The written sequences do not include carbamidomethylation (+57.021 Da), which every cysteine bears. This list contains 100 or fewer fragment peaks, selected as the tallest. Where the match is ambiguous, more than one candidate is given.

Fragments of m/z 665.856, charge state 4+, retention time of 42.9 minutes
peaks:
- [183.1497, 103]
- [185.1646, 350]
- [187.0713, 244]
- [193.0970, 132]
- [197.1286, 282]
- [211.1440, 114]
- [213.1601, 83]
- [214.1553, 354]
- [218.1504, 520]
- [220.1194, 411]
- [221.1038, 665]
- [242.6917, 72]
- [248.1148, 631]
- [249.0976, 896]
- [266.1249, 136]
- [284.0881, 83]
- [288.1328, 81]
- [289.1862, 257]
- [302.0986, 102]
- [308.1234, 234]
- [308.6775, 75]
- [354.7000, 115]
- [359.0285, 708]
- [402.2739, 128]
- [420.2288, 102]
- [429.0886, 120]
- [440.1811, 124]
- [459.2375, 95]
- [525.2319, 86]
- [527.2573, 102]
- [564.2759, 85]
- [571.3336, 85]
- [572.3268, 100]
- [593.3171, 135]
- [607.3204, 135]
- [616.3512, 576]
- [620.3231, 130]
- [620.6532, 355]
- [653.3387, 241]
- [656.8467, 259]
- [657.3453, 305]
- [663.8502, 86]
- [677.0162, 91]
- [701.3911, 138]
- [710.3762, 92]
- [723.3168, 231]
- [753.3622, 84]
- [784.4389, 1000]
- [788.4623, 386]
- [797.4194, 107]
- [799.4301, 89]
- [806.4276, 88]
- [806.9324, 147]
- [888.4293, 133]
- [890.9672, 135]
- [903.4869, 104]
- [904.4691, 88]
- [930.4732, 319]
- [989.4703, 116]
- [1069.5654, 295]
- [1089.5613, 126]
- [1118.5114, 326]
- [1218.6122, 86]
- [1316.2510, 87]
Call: QHPILHIDNTATHLGLDPAPVMAAK
Confidence: 90%
Mods: none; Chemical formula: C118H190N34O34S; Calculated mass: 2659.3904 Da; Matched intensity: 37%; Bond coverage: 7 of 24; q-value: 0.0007; Source protein: Glycosyltransferase hfsG (hfsG, A0A0H3C998); Residues: 211-235; Species: Caulobacter vibrioides; Order not shown by the fragments: Q1-H2, P3-L14, G15-D17, P18-A19, P20-V21, A24-K25
Labelled peaks: 784.4389 [y8], 249.0976 [b2-NH3], 248.1148 [b2-H2O], 616.3512 [y6], 218.1504 [y2], 930.4732 [b17-NH3++], 1069.5654 [y11], 289.1862 [y3], 266.1249 [b2], 354.7000 [b6-H2O++], 420.2288 [y4], 572.3268 [b5-NH3], 459.2375 [b4-NH3], 571.3336 [b5-H2O], 308.6775 [y6++]

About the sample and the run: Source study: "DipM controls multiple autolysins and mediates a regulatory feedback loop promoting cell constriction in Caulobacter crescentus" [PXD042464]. Sample organism: Caulobacter vibrioides. Formaldehyde-crosslinked cells grown in M2G with xylose were lysed (French press, Triton X-100), anti-FLAG magnetic bead pull-down, on-bead trypsin digestion, C18 cleanup, LC-MS/MS on Q Exactive Plus. Conditions of this sample: strain: NA1000 derivative; material: cells; extract: anti-FLAG co-immunoprecipitation after formaldehyde crosslinking. Peptides were generated by digestion with trypsin. Spectra were recorded on Q Exactive Plus using HCD fragmentation.